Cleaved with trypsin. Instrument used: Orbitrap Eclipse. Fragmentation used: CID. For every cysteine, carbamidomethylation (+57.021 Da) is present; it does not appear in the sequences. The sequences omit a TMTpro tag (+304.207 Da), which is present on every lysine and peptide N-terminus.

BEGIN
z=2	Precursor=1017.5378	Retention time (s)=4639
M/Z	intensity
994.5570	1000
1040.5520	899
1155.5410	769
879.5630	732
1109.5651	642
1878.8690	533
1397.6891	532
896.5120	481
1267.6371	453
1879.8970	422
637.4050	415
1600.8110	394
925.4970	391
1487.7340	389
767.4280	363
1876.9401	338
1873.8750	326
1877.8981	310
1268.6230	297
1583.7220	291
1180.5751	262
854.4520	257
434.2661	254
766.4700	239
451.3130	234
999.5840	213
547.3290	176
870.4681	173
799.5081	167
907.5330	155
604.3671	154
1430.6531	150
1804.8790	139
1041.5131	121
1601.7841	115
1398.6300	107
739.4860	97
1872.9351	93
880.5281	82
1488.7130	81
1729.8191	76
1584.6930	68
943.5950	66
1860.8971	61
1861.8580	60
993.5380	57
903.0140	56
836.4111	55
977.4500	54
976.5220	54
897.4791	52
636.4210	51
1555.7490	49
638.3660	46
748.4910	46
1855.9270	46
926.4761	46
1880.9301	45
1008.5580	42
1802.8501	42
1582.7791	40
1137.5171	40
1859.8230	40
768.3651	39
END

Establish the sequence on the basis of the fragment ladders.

The precursor has m/z 1017.5378 and charge 2+, which gives a neutral mass of 2033.061 Da.

Here is the y series, read from the C-terminus and starting from water plus a proton (19.018):
y1 451.3130: +432.2952 = K(+304.21)
y2 637.4050: +186.0920 = W
y? 994.5570: +357.1520 = a gap, left open
y? 1109.5651: +115.0081 = D
y? 1267.6371: +158.0720 = possibly A + S, or G + T
y? 1487.7340: +220.0969 = possibly G + Y
y? 1600.8110: +113.0770 = L/I
From the last y ion to the whole peptide (MH+): 433.26 = E with the terminal +304.21

The b-ion series, read from the N-terminus, with a start of 1.007 (one proton):
b1 434.2661: +433.2588 = E with the terminal +304.21
b3 604.3671: +170.1010 = possibly A + V, or G + L/I
b4 767.4280: +163.0609 = Y
b5 854.4520: +87.0240 = S
b6 925.4970: +71.0450 = A
b8 1155.5410: +230.0440 = tentatively D + D
b9 1268.6230: +113.0820 = L/I
Delta (MH+ - H2O - last b): 747.43 = a gap, left open

The complement of y 1487.7340 lies 57.03 from b 604.3671: G
The complement of y 994.5570 lies 115.02 from b 1155.5410: D
The complement of y 637.4050 lies 129.05 from b 1268.6230: E

matched_peptide = ELGYSADDIEWK; calculated_mass = 2033.060 Da. Note that the steps do not separate L from I.

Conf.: very high
Ions assigned: y1+ = 451.3130, y2+ = 637.4050, y3+ = 766.4700, y5+ = 994.5570, y6+ = 1109.5651, y7+ = 1180.5751, y8+ = 1267.6371, y10+ = 1487.7340, y11+ = 1600.8110, b1+ = 434.2661, b2+ = 547.3290, b3+ = 604.3671, b4+ = 767.4280, b5+ = 854.4520, b6+ = 925.4970, b7+ = 1040.5520, b8+ = 1155.5410, b9+ = 1268.6230, b10+ = 1397.6891, b11+ = 1583.7220, y5-H2O+ = 976.5220, y11-H2O+ = 1582.7791, b8-H2O+ = 1137.5171, a11+ = 1555.7490, p-H2O++ = 1008.5580, y10+ isotope = 1488.7130